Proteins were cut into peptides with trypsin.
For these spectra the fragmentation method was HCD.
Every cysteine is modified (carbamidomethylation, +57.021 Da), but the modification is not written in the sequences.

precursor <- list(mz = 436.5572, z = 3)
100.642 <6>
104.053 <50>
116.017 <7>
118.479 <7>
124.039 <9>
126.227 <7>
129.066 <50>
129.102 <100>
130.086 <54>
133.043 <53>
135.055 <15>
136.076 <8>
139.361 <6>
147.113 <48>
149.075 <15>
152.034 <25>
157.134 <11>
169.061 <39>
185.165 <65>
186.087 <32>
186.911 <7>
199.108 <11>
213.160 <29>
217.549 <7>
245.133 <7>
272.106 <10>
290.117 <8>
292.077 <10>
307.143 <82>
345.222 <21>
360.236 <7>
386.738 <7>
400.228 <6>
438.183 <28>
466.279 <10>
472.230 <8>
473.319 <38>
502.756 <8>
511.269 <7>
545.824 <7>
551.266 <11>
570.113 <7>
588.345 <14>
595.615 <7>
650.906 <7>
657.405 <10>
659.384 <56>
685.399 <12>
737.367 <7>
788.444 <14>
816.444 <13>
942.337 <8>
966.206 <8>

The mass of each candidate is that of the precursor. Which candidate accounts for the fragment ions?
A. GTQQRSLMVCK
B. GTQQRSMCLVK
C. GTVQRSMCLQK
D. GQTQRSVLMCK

Answer: D
Compare the matched b and y ions: 4 for A, 3 for B, 1 for C and 7 for D.

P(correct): 0.99
Fragment annotation: 147.113 = y1; 307.143 = y2; 438.183 = y3; 551.266 = y4; 737.367 = y6; 511.269 = y8 2+; 186.087 = b2; 129.102 = y1-H2O; 130.086 = y1-NH3; 290.117 = y2-NH3; 502.756 = y8-NH3 2+; 169.061 = b2-NH3; 104.053 = imm(M); 133.043 = imm(C(cam))